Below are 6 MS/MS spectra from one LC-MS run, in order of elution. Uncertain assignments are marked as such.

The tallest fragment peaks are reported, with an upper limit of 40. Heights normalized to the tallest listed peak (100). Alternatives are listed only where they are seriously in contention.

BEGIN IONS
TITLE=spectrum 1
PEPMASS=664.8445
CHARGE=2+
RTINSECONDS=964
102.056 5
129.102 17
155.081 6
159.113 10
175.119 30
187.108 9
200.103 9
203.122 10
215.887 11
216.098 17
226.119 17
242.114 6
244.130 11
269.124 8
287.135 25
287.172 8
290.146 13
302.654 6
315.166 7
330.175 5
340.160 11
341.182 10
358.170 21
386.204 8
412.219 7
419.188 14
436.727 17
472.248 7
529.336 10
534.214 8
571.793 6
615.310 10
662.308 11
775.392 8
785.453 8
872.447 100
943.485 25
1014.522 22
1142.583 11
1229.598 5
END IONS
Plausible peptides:
1) VSGAAAPLKDEDR [0.99]
Assigned peaks: y7 at 872.447 | y1 at 175.119 | y8 at 943.485 | int SGAA at 287.135 | y9 at 1014.522 | b3-18 at 226.119 | y7^2 at 436.727 | int SGA at 216.098 | y3 at 419.188 | y2 at 290.146 | y11 at 1142.583 | y5 at 662.308 | b3 at 244.130 | y12^2 at 615.310 | a2 at 159.113 | b2 at 187.108 | int GAA at 200.103 | y4 at 534.214 | b5 at 386.204 | a4 at 287.172 | y6 at 775.392 | b4 at 315.166 | y8^2 at 472.248 | y11^2 at 571.793 | y12 at 1229.598 | Imm-E at 102.056

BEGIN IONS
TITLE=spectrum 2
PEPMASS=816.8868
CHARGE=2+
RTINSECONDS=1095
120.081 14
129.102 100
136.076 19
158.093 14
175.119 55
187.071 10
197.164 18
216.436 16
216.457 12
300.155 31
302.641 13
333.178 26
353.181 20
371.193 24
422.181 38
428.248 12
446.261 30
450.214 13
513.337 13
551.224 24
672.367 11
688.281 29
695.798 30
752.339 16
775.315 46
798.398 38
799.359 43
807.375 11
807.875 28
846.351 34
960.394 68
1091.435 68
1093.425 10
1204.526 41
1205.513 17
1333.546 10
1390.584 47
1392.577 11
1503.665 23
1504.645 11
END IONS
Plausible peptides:
1) KLGELMNASHESC(cam)R picked at isotope +1 [0.99]
Assigned peaks: y8 at 960.394 | y9 at 1091.435 | y1 at 175.119 | y12 at 1390.584 | y6 at 775.315 | y10 at 1204.526 | y3 at 422.181 | y7 at 846.351 | int LGE at 300.155 | y12^2 at 695.798 | y5 at 688.281 | parent-17^2 at 807.875 | y4 at 551.224 | y13 at 1503.665 | y13^2 at 752.339 | y1-17 at 158.093 | b4 at 428.248 | parent-18^2 at 807.375 | int GE at 187.071

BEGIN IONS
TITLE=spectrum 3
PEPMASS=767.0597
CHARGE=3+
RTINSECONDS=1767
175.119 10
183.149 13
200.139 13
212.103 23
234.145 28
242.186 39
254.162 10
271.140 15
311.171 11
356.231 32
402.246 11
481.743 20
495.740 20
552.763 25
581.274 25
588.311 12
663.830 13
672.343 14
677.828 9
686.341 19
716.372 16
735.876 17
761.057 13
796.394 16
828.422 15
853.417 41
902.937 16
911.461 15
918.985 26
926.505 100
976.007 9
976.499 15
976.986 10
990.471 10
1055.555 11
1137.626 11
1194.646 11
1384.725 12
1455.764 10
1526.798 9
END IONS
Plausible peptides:
1) RPEGLNEGHNGPIVYNGFLSK picked at isotope +1 [0.99]
Assigned peaks: b8 at 853.417 | y2 at 234.145 | b11^2 at 581.274 | b10^2 at 552.763 | b4-17^2 at 212.103 | b9^2 at 495.740 | b13^2 at 686.341 | b14^2 at 735.876 | b17^2 at 902.937 | b7 at 796.394 | y7 at 828.422 | parent-17^3 at 761.057 | y11 at 1194.646 | y10 at 1137.626 | b9 at 990.471 | b2 at 254.162 | b13-17^2 at 677.828

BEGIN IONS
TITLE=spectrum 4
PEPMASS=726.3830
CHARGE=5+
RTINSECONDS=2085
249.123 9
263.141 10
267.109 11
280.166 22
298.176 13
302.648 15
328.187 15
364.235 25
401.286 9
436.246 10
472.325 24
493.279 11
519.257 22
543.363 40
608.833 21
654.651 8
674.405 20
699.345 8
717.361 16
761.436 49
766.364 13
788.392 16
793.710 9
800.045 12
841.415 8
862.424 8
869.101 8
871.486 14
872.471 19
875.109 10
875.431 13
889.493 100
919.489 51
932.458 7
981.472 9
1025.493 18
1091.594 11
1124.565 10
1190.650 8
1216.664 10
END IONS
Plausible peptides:
1) IIHEGGFTQEDNKQHKPVVYSNTIQSMAAILR picked at isotope +3 [0.80]
2) IIHEGGFTQEDN(deam)KQHKPVVYSNTIQSMAAILR picked at isotope +2 [0.05]
Assigned peaks, taking the likeliest candidate: y8 at 889.493 | y7 at 761.436 | y5 at 543.363 | b3 at 364.235 | y4 at 472.325 | y6 at 674.405 | y8-17 at 872.471 | y8-18 at 871.486 | b4 at 493.279 | int HE at 267.109 | b23^3 at 875.109 | y8-18^2 at 436.246 | int VY at 263.141 | y3 at 401.286 | int FT at 249.123 | b22^3 at 841.415 | y21-18^2 at 1190.650

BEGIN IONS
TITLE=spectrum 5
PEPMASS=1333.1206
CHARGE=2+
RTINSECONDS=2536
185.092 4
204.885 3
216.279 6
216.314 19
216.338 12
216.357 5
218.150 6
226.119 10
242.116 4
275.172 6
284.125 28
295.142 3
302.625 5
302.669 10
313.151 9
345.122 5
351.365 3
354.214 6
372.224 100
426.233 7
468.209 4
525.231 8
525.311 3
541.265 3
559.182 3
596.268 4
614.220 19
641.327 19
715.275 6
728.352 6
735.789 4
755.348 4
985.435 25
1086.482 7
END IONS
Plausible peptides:
1) GPSPADPSQIVDDLWTPC(cam)SPGDPGAK picked at isotope +1 [0.90]
Assigned peaks: y4 at 372.224 | int PAD at 284.125 | y10 at 985.435 | y7 at 641.327 | int PC(cam)SPGD at 614.220 | int PGA at 226.119 | int PSQ at 313.151 | b6 at 525.231 | int PSQI at 426.233 | y11 at 1086.482 | y4-18 at 354.214 | y2 at 218.150 | y8 at 728.352 | y3 at 275.172 | int PC(cam)S at 345.122 | int PSPAD at 468.209 | int PADPSQ at 596.268 | b3 at 242.116 | int PS at 185.092 | int PSQ-18 at 295.142

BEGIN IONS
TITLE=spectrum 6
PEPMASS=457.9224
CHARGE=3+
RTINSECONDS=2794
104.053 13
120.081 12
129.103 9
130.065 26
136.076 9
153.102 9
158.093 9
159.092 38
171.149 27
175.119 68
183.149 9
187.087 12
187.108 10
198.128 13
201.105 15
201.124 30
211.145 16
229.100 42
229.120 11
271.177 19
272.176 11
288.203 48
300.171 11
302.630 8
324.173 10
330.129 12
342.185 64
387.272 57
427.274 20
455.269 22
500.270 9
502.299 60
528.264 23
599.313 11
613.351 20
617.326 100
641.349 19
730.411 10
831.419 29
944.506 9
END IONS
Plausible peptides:
1) LPMIWIDDVIR picked at isotope +1 [0.99]
Assigned peaks: y5 at 617.326 | y1 at 175.119 | b3 at 342.185 | y4 at 502.299 | y3 at 387.272 | y2 at 288.203 | int PM at 229.100 | Imm-W at 159.092 | int ID-28 at 201.124 | int PMIW at 528.264 | b4 at 455.269 | a4 at 427.274 | a5 at 613.351 | y2-17 at 271.177 | b5 at 641.349 | b2 at 211.145 | int PM-28 at 201.105 | Imm-M at 104.053 | int DDV at 330.129 | int IW at 300.171 | y5-18 at 599.313 | int IW-28 at 272.176 | int ID at 229.120 | b3-18 at 324.173 | y6 at 730.411 | a2 at 183.149 | y1-17 at 158.093

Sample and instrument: The sample under study is from Echinococcus multilocularis. The sample: material: metacestode vesicle tissue; method: nanoLC C18, Q Exactive, data-dependent label-free. The peptides result from digestion with trypsin. The technique used to fragment the peptides was HCD.